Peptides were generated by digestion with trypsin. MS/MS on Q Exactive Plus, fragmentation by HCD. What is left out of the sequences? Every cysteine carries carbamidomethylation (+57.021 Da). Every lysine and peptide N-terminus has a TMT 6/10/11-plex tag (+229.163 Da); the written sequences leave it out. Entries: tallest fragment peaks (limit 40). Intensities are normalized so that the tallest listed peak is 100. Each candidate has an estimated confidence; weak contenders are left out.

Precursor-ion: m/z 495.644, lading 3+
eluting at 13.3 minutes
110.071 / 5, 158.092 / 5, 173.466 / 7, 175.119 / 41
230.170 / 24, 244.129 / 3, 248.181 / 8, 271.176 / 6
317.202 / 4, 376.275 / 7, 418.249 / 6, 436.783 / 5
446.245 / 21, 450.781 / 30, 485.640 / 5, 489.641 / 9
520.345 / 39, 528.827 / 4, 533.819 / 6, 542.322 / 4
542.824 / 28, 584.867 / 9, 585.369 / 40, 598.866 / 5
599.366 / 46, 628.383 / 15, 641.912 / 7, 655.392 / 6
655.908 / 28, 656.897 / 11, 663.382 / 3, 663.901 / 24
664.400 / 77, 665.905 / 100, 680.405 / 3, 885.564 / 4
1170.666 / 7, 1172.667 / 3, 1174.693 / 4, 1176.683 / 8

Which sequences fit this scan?
SEPKPSIIR (firm, 99%)

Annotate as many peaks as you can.
175.119 → y1
585.369 → y5
520.345 → y7++
584.867 → y8++
317.202 → b1
446.245 → b2
450.781 → b4++
542.824 → b6++
599.366 → b7++
655.908 → b8++
158.092 → y1-NH3
271.176 → y2-NH3
533.819 → b6-H2O++
418.249 → a2
489.641 → p-H2O+++
230.170 → intact tag

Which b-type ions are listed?
b1, b2, b4, b6, b7 and b8.

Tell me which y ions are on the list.
y1, y5, y7 and y8.

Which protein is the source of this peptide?
Import receptor subunit-like protein (CTHT_0061990, G0SE07, Chaetomium thermophilum), residues 57 to 65.